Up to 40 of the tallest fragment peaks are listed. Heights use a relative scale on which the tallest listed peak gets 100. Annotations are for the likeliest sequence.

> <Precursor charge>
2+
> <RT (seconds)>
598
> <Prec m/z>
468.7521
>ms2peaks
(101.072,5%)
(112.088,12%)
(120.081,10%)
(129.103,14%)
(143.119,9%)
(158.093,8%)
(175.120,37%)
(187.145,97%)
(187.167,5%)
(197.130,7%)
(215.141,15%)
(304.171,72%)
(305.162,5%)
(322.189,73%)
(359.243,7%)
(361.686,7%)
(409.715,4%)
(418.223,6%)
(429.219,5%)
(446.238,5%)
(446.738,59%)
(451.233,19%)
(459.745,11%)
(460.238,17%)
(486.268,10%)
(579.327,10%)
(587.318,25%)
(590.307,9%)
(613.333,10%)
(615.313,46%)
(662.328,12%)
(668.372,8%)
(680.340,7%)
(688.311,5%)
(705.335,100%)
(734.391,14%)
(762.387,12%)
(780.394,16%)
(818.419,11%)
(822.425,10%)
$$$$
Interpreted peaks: 705.335 = y5-NH3; 187.145 = a2; 322.189 = y2; 304.171 = y4++; 615.313 = b5; 175.120 = y1; 587.318 = a5; 451.233 = y3; 460.238 = precursor-NH3++; 215.141 = b2; 734.391 = a6; 112.088 = Imm-R-NH3; 762.387 = b6; 459.745 = precursor-H2O++; 818.419 = y6-NH3; 486.268 = b4; 120.081 = Imm-F; 590.307 = y4-NH3; 158.093 = y1-NH3; 361.686 = y5++; 197.130 = b2-H2O; 418.223 = y6++; 305.162 = y2-NH3; 409.715 = y6-NH3++
Possible sequences:
- TIDREFR (99%)
Formula: C40H65N13O13 | Monoisotopic mass: 935.4825 Da | Precursor mass error: +7.6 ppm | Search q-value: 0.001 | Source protein: Teichoic acid biosynthesis protein (C3Y92_18810, A0A4P6HQU4) | Location: 217-223 | Measured neutral mass: 935.490 Da | Order taken from the database: none

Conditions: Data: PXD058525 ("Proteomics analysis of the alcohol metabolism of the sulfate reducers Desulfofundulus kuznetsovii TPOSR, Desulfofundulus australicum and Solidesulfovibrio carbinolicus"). The sample: material: cells; genotype: wild type; treatment: electron donor: ethanol; dose: 20 mM; medium: sulfate basal medium with cobalt and vitamin B12; time: mid-exponential phase. The proteins had been digested by trypsin. The mass spectrometer used was Orbitrap Exploris 480, with HCD as the fragmentation method.